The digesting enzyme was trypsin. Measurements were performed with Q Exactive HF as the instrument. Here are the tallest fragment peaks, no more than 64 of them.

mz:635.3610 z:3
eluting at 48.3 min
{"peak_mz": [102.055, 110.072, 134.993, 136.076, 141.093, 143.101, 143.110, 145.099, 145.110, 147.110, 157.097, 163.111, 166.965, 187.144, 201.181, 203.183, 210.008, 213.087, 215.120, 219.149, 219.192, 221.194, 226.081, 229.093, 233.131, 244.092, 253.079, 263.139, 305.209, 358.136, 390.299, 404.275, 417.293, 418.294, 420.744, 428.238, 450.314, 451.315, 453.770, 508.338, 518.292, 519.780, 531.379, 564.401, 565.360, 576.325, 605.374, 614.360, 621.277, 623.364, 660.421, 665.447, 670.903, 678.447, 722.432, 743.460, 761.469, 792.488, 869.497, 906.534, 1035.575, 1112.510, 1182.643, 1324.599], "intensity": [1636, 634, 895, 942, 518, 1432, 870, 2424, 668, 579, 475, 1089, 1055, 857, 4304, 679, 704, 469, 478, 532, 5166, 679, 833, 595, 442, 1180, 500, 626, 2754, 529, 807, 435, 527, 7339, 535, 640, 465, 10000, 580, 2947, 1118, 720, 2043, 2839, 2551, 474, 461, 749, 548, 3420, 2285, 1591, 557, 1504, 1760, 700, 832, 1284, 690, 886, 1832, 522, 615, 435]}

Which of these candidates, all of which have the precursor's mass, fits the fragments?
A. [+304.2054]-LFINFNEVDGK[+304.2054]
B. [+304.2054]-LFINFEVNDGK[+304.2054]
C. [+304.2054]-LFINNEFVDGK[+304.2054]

Answer: C
The number of matched b and y ions is 9 for A, 7 for B and 12 for C.

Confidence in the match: confident, 99%
What each peak is: {"E immonium": 102.055, "int NNE": 358.136, "a1": 390.299, "b1": 418.294, "y1": 451.315, "y2": 508.338, "b2": 565.360, "y3": 623.364, "b3": 678.447, "y4": 722.432, "b4": 792.488, "y5": 869.497, "b5": 906.534, "b6": 1035.575, "b7": 1182.643}